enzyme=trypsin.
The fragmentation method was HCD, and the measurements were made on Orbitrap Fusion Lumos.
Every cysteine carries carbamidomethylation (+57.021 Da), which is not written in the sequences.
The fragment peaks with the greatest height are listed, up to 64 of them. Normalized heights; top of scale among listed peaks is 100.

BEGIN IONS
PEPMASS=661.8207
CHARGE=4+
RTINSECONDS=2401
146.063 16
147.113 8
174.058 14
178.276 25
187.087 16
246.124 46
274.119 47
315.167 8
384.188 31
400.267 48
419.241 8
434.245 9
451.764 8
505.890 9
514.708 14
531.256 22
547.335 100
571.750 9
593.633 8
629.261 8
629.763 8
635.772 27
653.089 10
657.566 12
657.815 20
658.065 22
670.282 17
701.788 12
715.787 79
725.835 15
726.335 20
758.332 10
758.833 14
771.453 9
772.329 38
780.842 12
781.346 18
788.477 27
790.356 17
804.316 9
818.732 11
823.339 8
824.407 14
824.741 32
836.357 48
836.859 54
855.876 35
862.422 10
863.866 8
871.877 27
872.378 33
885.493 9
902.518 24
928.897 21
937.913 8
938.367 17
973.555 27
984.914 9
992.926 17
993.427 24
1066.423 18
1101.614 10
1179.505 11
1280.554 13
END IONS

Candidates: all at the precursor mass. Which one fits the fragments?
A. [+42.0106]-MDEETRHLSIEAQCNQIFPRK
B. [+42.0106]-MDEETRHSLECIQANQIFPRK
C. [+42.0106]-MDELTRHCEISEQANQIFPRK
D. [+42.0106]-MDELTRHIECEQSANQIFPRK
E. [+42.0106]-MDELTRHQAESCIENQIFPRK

Choose B, [+42.0106]-MDEETRHSLECIQANQIFPRK.

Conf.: 99%
Peak annotations: y1 = 147.113; y3 = 400.267; y4 = 547.335; y6 = 788.477; y7 = 902.518; y7^2 = 451.764; y8 = 973.555; y9 = 1101.614; y20^3 = 824.407; b1 = 174.058; b6 = 804.316; b8^2 = 514.708; b10^2 = 635.772; b11^2 = 715.787; b12^2 = 772.329; b13^2 = 836.357; b14^2 = 871.877; b15^2 = 928.897; b16^2 = 992.926; y6-NH3 = 771.453; y7-NH3 = 885.493; a1 = 146.063; parent-NH3^4 = 657.566; CI internal = 274.119; parent-NH3^4 iso1 = 657.815; parent-NH3^4 iso2 = 658.065; y20^3 iso1 = 824.741; b13^2 iso1 = 836.859; b14^2 iso1 = 872.378; b16^2 iso1 = 993.427